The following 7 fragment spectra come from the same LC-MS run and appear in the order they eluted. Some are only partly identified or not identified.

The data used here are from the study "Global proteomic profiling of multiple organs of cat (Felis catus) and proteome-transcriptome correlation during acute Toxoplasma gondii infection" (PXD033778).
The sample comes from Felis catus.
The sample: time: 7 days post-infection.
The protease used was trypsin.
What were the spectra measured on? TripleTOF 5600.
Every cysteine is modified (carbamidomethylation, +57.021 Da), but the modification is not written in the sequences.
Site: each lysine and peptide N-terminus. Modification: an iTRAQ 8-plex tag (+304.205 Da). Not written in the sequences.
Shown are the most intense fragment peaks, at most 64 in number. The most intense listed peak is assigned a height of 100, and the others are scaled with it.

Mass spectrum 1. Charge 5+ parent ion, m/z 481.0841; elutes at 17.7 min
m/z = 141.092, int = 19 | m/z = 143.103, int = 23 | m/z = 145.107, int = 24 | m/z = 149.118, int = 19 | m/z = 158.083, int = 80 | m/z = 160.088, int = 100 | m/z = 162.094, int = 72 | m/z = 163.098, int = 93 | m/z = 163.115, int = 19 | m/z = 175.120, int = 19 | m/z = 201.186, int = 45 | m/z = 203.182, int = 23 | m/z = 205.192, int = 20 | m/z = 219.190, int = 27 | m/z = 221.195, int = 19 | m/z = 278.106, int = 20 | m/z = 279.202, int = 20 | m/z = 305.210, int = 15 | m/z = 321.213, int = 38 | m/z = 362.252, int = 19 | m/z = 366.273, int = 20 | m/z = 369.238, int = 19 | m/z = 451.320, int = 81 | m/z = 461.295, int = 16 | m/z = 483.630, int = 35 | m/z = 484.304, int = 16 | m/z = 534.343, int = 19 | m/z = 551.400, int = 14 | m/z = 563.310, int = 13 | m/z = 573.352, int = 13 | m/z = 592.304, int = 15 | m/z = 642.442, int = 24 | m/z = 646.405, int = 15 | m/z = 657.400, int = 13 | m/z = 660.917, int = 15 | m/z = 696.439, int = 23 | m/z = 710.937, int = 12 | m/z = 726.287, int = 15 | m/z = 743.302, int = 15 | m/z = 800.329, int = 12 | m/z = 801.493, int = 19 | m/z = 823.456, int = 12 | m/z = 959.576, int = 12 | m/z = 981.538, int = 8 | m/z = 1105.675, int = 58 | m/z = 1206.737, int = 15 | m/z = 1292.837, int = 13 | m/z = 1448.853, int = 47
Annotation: no ion series assigned
Call: no peptide assigned

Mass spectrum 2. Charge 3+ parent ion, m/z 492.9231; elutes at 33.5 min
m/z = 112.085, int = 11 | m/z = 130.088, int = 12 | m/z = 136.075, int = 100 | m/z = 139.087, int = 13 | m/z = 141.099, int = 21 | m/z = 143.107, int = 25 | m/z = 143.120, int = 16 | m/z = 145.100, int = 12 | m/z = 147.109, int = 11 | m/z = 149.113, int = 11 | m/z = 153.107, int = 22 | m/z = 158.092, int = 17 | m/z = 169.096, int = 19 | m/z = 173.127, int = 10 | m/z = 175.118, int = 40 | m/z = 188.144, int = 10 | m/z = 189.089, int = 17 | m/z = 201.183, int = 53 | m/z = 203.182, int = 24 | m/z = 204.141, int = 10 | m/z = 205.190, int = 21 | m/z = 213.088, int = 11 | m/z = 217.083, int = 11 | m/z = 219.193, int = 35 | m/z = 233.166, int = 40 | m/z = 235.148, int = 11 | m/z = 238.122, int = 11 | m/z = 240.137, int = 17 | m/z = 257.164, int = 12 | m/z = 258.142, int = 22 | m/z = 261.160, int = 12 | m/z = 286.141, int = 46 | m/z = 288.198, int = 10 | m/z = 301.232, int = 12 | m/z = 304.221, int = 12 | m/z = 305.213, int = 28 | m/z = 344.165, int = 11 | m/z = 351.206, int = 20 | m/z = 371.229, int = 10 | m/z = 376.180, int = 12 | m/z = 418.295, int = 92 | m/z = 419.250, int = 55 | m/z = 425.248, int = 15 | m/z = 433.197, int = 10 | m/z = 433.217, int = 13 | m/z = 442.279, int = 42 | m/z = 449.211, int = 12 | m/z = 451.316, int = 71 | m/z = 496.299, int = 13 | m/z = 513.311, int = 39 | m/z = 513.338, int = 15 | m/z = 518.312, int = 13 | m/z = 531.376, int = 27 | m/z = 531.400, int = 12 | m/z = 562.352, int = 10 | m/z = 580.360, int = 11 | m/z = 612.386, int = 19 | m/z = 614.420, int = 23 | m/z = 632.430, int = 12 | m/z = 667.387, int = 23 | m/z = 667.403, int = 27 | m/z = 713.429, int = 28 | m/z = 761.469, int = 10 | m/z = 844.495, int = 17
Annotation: no ion series assigned
Call: not identified

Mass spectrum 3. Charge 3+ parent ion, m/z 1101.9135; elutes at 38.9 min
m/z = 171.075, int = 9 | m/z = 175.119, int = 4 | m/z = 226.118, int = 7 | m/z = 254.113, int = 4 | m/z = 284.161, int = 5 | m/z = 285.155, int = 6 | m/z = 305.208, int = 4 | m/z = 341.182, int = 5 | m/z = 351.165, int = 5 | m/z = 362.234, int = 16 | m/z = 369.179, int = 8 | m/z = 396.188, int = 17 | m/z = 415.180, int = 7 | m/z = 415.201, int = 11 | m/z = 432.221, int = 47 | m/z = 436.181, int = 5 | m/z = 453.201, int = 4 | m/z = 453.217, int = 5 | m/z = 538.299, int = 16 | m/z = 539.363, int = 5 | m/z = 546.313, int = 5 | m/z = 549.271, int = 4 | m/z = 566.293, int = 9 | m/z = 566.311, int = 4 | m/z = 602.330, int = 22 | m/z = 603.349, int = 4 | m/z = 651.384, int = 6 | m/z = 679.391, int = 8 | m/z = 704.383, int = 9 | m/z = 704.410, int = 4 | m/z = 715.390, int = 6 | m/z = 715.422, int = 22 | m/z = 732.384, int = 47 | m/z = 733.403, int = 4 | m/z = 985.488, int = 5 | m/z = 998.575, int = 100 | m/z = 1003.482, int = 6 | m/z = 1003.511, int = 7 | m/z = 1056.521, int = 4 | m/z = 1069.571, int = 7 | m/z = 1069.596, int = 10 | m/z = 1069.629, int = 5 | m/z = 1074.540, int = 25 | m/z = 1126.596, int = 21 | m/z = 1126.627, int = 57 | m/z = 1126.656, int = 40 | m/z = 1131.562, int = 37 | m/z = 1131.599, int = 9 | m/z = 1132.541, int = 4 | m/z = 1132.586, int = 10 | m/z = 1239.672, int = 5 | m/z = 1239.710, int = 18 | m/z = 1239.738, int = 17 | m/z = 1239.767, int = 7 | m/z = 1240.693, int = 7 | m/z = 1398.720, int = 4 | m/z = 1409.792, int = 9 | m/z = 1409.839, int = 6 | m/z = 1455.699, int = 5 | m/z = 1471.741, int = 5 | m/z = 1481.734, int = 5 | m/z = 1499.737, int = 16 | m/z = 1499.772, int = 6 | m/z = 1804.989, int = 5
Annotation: no ion series assigned
Call: no peptide assigned

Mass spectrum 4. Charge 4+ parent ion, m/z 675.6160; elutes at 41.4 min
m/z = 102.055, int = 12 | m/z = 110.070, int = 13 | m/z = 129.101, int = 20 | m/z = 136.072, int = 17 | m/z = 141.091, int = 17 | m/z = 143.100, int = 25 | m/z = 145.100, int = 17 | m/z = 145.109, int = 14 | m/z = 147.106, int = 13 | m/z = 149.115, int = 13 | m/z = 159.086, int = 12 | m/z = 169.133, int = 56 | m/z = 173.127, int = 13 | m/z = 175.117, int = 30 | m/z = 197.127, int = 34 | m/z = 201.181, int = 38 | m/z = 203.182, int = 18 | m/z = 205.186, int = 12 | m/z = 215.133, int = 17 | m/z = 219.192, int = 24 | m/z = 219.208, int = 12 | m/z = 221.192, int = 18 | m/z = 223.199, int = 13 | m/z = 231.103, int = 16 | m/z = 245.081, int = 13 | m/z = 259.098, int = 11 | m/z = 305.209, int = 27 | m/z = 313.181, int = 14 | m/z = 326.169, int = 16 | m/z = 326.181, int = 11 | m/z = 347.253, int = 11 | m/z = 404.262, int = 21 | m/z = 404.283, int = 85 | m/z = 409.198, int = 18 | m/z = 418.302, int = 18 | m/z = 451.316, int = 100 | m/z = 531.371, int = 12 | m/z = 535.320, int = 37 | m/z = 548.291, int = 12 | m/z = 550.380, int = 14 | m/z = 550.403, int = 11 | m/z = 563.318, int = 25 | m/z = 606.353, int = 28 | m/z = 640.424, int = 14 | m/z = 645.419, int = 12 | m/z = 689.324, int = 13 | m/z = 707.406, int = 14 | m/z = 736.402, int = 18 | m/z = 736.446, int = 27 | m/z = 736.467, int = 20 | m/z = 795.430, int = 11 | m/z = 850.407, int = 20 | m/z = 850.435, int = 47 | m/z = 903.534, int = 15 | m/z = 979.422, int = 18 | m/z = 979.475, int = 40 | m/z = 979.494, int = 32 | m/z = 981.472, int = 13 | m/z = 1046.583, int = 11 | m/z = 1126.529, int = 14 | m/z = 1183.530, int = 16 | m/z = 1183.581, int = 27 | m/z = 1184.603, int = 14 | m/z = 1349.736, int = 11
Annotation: no ion series assigned
Call: no peptide assigned

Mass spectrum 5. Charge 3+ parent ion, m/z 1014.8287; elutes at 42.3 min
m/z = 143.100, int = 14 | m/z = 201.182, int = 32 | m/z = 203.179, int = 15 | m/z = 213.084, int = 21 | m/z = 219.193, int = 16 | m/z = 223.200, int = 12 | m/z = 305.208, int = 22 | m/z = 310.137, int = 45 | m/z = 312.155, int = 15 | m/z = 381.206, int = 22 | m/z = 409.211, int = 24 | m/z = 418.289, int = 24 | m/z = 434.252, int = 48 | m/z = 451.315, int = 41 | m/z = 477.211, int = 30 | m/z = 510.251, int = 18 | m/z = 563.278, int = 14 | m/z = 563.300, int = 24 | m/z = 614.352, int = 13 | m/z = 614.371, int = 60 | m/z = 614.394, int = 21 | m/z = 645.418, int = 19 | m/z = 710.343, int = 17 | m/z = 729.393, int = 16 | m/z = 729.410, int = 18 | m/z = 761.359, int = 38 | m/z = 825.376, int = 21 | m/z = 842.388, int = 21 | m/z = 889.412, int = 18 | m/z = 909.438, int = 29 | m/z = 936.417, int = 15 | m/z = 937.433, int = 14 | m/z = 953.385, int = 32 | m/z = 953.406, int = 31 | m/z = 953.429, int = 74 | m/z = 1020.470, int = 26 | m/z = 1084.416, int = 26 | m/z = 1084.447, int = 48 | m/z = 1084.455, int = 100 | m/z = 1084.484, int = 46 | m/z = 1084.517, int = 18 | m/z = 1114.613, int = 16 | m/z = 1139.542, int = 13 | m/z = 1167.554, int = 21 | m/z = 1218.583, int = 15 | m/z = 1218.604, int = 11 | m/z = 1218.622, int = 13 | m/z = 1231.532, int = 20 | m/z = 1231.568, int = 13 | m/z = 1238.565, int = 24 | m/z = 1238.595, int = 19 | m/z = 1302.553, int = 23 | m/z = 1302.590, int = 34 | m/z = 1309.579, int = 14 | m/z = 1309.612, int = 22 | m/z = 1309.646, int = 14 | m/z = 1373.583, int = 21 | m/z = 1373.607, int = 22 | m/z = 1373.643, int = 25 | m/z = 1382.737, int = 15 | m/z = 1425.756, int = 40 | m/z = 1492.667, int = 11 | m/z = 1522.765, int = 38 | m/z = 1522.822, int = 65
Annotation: 451.315 (y(1)+), 614.371 (y(2)+), 729.410 (y(3)+), 1114.613 (y(7)+), 1425.756 (y(10)+), 1522.822 (y(11)+), 434.252 (b(1)+), 563.300 (b(2)+), 710.343 (b(3)+), 825.376 (b(4)+), 953.429 (b(5)+), 1084.455 (b(6)+), 1231.532 (b(7)+), 1302.553 (b(8)+), 1373.607 (b(9)+), 1231.568 (y(19)-H2O++), 761.359 (b(4)-CH4SO+), 1020.470 (b(6)-CH4SO+), 1238.565 (b(8)-CH4SO+), 1309.612 (b(9)-CH4SO+), 312.155 (internal PDV), 409.211 (internal PPDV)
Call: EEM[Oxidation]DQMFAAFPPDVTGNLDYK
Confidence: near certain, 99%
Formula: C121[13C]14H204N30[15N]2O43S2 | Calculated mass: 3041.4612 Da | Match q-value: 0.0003

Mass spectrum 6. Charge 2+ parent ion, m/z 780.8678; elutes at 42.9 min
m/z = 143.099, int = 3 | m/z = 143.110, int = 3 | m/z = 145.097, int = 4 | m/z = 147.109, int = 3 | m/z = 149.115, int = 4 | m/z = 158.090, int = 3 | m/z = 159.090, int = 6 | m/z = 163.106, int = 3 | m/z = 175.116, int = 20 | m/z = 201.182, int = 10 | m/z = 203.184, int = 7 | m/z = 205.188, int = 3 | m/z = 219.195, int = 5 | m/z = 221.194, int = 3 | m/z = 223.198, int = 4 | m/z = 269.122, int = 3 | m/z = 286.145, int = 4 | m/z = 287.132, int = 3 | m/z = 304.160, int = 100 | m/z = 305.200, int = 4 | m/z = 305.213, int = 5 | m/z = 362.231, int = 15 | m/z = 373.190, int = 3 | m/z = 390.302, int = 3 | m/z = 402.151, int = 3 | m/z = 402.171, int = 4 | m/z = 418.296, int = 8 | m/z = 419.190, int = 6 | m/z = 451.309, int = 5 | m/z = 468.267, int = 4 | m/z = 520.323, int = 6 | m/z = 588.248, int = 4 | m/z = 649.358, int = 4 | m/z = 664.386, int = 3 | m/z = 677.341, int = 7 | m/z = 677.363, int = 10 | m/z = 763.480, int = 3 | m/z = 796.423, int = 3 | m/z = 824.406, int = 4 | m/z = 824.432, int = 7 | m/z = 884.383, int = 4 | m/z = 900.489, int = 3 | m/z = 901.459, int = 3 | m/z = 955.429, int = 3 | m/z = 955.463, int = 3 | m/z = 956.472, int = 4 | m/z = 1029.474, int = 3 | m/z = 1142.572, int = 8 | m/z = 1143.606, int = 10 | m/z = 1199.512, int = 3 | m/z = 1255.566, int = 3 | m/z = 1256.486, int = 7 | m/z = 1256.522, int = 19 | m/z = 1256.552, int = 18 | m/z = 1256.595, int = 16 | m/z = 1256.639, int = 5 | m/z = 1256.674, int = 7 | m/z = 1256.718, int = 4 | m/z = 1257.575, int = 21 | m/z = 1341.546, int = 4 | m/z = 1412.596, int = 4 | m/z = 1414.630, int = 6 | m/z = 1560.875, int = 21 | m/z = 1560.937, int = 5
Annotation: no ion series assigned
Call: no reliable match

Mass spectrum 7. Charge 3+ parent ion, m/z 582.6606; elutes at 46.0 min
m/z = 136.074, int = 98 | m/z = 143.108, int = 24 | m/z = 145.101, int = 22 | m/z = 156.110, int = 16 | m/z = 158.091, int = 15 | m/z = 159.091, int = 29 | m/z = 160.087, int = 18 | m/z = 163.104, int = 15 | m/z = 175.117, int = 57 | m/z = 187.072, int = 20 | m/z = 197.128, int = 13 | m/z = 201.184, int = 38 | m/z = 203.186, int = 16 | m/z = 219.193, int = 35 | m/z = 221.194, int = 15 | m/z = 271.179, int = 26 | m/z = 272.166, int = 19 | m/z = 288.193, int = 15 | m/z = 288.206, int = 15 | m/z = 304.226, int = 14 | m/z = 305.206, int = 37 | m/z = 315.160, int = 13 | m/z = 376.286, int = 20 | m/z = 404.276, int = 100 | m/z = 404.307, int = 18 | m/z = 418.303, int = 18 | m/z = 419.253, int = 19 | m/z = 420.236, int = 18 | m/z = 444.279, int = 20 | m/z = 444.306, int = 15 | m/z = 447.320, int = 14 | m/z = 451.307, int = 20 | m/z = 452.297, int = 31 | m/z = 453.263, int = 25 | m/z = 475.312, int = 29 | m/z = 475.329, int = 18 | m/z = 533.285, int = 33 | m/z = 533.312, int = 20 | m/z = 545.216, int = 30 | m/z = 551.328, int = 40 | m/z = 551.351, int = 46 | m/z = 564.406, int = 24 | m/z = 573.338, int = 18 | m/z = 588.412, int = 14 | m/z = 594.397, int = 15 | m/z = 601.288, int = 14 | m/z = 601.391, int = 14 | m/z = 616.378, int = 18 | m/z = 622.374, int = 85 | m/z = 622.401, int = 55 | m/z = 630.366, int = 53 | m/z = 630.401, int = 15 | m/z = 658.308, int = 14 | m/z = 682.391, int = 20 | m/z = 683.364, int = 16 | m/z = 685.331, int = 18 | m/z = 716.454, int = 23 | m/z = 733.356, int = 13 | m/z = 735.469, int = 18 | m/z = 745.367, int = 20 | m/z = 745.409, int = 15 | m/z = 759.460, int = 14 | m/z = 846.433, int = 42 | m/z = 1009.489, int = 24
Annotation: no ion series assigned
Call: no peptide assigned